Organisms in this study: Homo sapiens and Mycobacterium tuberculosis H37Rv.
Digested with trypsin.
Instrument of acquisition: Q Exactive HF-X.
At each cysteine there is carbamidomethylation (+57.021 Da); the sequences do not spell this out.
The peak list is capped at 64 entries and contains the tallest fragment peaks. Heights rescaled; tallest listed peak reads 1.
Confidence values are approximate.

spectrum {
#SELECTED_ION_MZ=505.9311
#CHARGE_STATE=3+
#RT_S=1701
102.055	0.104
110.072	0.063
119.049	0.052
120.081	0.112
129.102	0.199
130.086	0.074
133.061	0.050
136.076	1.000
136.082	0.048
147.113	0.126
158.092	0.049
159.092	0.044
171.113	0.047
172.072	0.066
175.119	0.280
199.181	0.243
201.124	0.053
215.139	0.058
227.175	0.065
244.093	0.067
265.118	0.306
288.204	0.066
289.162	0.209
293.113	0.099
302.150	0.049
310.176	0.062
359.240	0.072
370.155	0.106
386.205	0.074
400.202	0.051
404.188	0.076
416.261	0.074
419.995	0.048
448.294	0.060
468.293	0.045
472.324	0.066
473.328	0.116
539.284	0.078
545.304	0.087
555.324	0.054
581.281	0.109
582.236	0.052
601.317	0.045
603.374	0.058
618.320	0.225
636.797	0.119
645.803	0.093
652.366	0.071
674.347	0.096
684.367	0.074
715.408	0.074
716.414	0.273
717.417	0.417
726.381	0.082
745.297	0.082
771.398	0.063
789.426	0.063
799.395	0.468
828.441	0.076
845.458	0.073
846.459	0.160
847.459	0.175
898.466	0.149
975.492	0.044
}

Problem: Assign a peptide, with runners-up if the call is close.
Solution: RPTLSEDVLTDNR, probability 99%

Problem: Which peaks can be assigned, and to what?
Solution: 175.119 y1, 289.162 y2, 404.188 y3, 618.320 y5, 468.293 b4, 555.324 b5, 684.367 b6, 799.395 b7, 400.202 b7++, 898.466 b8, 158.092 y1-NH3, 771.398 a7, 102.055 imm E

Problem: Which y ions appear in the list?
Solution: y1, y2, y3 and y5.

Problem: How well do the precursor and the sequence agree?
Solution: Using the theoretical m/z of 505.9302, one obtains an error of +1.7 ppm.